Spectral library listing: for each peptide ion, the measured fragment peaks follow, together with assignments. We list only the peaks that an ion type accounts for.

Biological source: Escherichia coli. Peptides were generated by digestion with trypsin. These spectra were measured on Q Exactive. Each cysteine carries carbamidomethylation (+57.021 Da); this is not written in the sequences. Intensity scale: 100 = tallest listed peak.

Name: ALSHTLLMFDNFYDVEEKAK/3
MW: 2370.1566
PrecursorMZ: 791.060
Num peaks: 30
120.081 100 F immonium
129.102 50 y1-H2O
136.076 35 Y immonium
147.113 11 y1
157.133 15 a2
225.098 16 internal SH
230.077 21 internal DN
259.092 16 internal EE
263.103 19 internal FD
344.143 11 internal DVE
346.244 20 y3
377.145 16 internal FDN
391.209 12 b4-H2O
457.277 13 y4-H2O
475.287 19 y4
510.268 26 b5
604.331 24 y5
605.339 34 b6-H2O
623.352 30 b6
703.398 35 y6
708.442 16 a7
718.427 18 b7-H2O
736.436 59 b7
818.425 52 y7
849.458 17 b8-H2O
867.474 55 b8
981.488 56 y8
1014.538 14 b9
1129.568 27 b10
1243.606 25 b11
Conf.: confident

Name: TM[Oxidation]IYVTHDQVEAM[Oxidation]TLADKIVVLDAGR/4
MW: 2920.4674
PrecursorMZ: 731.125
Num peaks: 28
136.076 12 Y immonium
175.119 11 y1
185.092 30 b2-CH4SO
231.080 12 b2-H2O
249.090 100 b2
303.177 57 y3
362.174 25 b3
418.204 16 y4
485.805 14 y9^2+
531.288 31 y5
630.358 50 y6
712.399 10 y7-NH3
729.425 93 y7
766.732 15 y21^3+
767.066 27 y21^3+ 13C
794.942 13 y15^2+
799.756 12 y22^3+
827.463 10 y16-CH4SO^2+
842.509 67 y8
854.110 12 y23^3+
859.462 12 y16^2+
859.963 16 y16^2+ 13C
891.802 22 y24^3+
892.136 56 y24^3+ 13C
970.603 15 y9
1085.633 22 y10
1149.594 10 y21^2+
1156.671 25 y11
Conf.: confident

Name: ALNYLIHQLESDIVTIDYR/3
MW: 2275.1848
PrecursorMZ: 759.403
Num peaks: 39
136.076 13 Y immonium
157.133 44 a2
175.119 12 y1
185.128 28 b2
187.144 6 internal TI-CO
200.139 8 internal LN-CO
201.123 9 internal VT
215.139 6 internal TI
228.134 12 internal LN
250.118 8 internal NY-CO
251.150 7 internal IH
266.124 12 internal HQ
278.113 7 internal NY
299.171 18 b3
321.156 7 y2-NH3
338.182 100 y2
379.209 10 internal IHQ
391.197 14 internal LNY
453.209 14 y3
462.234 13 b4
566.293 18 y4
575.318 10 b5
667.341 69 y5
766.409 77 y6
794.901 13 y13^2+
851.443 6 y14^2+
879.494 14 y7
953.522 10 b8
994.517 10 y8
995.528 12 y8 13C
1066.606 10 b9
1081.550 20 y9
1195.645 8 b10
1210.599 11 y10
1323.677 10 y11
1397.701 23 b12
1398.711 24 b12 13C
1451.736 10 y12
1588.797 7 y13
Conf.: confident

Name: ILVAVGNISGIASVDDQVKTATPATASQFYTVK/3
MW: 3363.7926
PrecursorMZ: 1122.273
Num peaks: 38
147.113 14 y1
171.113 13 internal VA
199.180 38 a2
213.160 8 internal LV
227.175 85 b2
271.139 8 internal VGN
284.196 43 internal LVA
326.243 57 b3
347.229 16 y3
369.285 13 a4
383.266 23 internal LVAV
397.281 76 b4
468.353 15 a5
496.350 16 b5
650.387 18 b7-NH3
657.362 9 y5
667.415 10 b7
780.500 14 b8
872.451 13 y7
912.488 9 y17-NH3^2+
943.487 11 y8
1044.536 11 y9
1164.589 16 y22^2+
1165.089 39 y22^2+ 13C
1212.626 71 y11
1249.645 10 y24^2+
1284.656 11 y25-NH3^2+
1293.162 48 y25^2+
1313.674 29 y12
1349.699 17 y26^2+
1384.706 24 y13
1426.723 15 y28-NH3^2+
1435.236 44 y28^2+
1435.737 100 y28^2+ 13C
1484.760 14 y29^2+
1485.269 32 y29^2+ 13C
1511.776 10 y30-NH3^2+
1613.854 11 y15
Conf.: confident